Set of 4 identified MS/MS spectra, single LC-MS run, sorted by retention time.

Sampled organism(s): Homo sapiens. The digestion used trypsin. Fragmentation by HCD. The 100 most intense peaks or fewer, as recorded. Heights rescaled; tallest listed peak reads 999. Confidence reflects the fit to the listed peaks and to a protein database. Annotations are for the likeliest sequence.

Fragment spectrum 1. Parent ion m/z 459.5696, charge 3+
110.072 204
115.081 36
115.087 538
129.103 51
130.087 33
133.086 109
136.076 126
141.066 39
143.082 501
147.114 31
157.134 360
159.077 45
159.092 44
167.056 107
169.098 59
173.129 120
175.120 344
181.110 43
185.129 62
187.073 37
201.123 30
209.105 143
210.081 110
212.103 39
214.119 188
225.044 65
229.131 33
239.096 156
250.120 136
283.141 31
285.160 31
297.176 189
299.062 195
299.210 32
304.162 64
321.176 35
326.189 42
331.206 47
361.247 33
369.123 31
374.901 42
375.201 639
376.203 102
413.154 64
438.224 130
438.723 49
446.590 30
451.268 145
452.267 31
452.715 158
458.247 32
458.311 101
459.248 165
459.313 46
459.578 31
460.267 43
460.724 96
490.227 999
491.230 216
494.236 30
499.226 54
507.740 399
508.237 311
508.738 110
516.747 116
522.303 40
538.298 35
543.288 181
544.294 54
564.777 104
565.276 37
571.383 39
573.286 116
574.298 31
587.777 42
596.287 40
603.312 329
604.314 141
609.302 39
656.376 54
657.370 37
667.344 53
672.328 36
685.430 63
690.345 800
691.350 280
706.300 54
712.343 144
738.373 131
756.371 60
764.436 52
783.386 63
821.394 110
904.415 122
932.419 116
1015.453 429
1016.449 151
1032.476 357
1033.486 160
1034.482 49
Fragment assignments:
175.120,y1 +R
304.162,y2 +E
375.201,y3 +A
490.227,y4 +D
603.312,y5 +L
690.345,y6 +S
143.082,b2 +AA
214.119,b3 +A
672.328,y6-H2O
904.415,y8-H2O
452.715,y8-H2O²⁺
1032.476,y9-H2O
516.747,y9-H2O²⁺
573.286,y10-H2O²⁺
609.302,y11-NH3²⁺
538.298,b6-H2O
756.371,b8-H2O
115.087,a2
157.134,int AI-CO
159.077,int DA-CO
173.129,int SL-CO
185.129,int AI
187.073,int DA
201.123,int SL
376.203,y3 isotope
491.230,y4 isotope
604.314,y5 isotope
691.350,y6 isotope
1033.486,y9-H2O isotope
1034.482,y9-H2O 2nd isotope
Peptide call: AAAIQTMSLDAER
Match confidence: secure
Alternative assignments: none found
Precursor mass error: +7.5 ppm; Precursor neutral mass: 1375.687 Da

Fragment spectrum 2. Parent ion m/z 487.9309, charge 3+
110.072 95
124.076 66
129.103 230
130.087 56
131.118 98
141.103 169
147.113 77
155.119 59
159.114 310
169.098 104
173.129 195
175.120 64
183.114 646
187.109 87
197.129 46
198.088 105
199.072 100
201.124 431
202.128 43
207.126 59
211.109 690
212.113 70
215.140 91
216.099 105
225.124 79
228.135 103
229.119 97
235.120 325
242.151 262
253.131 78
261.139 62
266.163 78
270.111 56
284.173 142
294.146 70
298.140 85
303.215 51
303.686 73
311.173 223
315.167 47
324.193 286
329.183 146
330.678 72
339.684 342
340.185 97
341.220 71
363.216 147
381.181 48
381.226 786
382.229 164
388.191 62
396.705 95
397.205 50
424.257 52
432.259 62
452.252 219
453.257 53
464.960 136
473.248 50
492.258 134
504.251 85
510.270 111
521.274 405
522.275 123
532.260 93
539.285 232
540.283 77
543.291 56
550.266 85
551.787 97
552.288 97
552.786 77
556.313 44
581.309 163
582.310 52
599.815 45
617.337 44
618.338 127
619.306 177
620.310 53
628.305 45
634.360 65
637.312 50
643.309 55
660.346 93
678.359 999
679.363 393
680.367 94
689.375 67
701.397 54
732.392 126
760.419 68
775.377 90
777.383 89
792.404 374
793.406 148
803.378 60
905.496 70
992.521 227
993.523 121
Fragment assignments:
147.113,y1 +K
284.173,y2 +H
381.226,y3 +P
510.270,y4 +E
581.309,y5 +A
678.359,y6 +P
339.684,y6²⁺
792.404,y7 +N
396.705,y7²⁺
905.496,y8 +I
992.521,y9 +S
617.337,y11²⁺ +LQ
229.119,b2 +(+42.01)-SV
129.103,y1-H2O
130.087,y1-NH3
266.163,y2-H2O
363.216,y3-H2O
492.258,y4-H2O
660.346,y6-H2O
330.678,y6-H2O²⁺
775.377,y7-NH3
388.191,y7-NH3²⁺
551.787,y10-H2O²⁺
211.109,b2-H2O
324.193,b3-H2O
452.252,b4-H2O
539.285,b5-H2O
201.124,a2
141.103,int PA-CO
169.098,int PA
198.088,int QS-H2O
207.126,int PH-CO
216.099,int QS
228.135,int IN
235.120,int PH
242.151,int LQ
298.140,int PAE
311.173,int LQS-H2O
315.167,int SIN
329.183,int LQS
341.220,int VLQ
110.072,Imm-H
202.128,a2 isotope
212.113,b2-H2O isotope
340.185,y6²⁺ isotope
382.229,y3 isotope
397.205,y7²⁺ isotope
453.257,b4-H2O isotope
552.288,y10-H2O²⁺ isotope
552.786,y10-H2O²⁺ 2nd isotope
582.310,y5 isotope
679.363,y6 isotope
680.367,y6 2nd isotope
793.406,y7 isotope
993.523,y9 isotope
Peptide call: (+42.01)-SVLQSINPAEPHK
Match confidence: secure
Alternative assignments: none found
Precursor mass error: +5.8 ppm; Precursor neutral mass: 1460.771 Da

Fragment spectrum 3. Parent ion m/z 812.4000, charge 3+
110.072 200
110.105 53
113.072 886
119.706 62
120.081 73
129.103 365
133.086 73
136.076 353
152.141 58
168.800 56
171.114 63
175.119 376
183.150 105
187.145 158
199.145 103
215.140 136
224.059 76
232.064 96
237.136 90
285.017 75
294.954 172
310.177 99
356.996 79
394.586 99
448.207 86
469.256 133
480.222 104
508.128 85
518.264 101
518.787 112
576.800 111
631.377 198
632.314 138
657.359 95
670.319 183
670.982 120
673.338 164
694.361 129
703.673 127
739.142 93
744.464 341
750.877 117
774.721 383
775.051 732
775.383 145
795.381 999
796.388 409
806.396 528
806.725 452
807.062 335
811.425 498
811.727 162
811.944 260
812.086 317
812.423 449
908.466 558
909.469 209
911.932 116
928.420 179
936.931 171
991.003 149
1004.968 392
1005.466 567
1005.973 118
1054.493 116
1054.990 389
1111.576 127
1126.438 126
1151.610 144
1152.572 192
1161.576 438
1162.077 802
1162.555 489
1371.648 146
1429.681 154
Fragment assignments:
175.119,y1 +R
469.256,y3 +FF
632.314,y4 +Y
795.381,y5 +Y
908.466,y6 +I
518.787,y7²⁺ +K
1151.610,y8 +D
1429.681,y10 +YD
750.877,y11²⁺ +A
1004.968,y15²⁺
1054.493,y16²⁺ +V
1161.576,y18²⁺ +TI
1152.572,y18-H2O²⁺
310.177,b3-H2O
806.396,precursor-H2O³⁺
480.222,int VHQD
110.072,Imm-H
120.081,Imm-F
136.076,Imm-Y
796.388,y5 isotope
806.725,precursor-H2O³⁺ isotope
807.062,precursor-H2O³⁺ 2nd isotope
909.469,y6 isotope
1005.466,y15²⁺ isotope
1005.973,y15²⁺ 2nd isotope
1162.077,y18²⁺ isotope
Peptide call: (+42.01)-ATIVHQDQAYDDKIYYFFR
Match confidence: secure
Alternative assignments: none found
Precursor mass error: +7.7 ppm; Precursor neutral mass: 2434.178 Da

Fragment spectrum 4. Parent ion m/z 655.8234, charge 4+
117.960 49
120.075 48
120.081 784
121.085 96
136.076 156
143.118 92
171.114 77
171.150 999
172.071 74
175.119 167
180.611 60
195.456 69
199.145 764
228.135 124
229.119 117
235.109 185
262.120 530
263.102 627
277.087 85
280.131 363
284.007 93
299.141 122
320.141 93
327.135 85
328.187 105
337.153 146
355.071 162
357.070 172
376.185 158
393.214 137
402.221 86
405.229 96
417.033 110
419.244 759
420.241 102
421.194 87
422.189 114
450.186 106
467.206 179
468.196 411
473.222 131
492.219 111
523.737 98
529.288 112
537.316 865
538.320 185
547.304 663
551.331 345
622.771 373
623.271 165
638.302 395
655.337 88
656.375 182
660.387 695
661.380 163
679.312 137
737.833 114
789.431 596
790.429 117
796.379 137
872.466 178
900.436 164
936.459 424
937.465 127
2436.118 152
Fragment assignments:
175.119,y1 +R
419.244,y3 +PF
547.304,y4 +Q
660.387,y5 +I
789.431,y6 +E
936.459,y7 +M(+15.99)
199.145,b2 +VV
328.187,b3 +E
402.221,y3-NH3
529.288,y4-H2O
872.466,y7-CH4SO
171.150,a2
228.135,int NI
229.119,int VE
235.109,int SF
262.120,int FN
277.087,int M(+15.99)E
120.081,Imm-F
121.085,Imm-F isotope
790.429,y6 isotope
937.465,y7 isotope
Peptide call: VVEPGEQEHSFAFNIM(+15.99)EIQPFR
Match confidence: probable
Alternative assignments: none found
Precursor mass error: +8.3 ppm; Precursor neutral mass: 2619.264 Da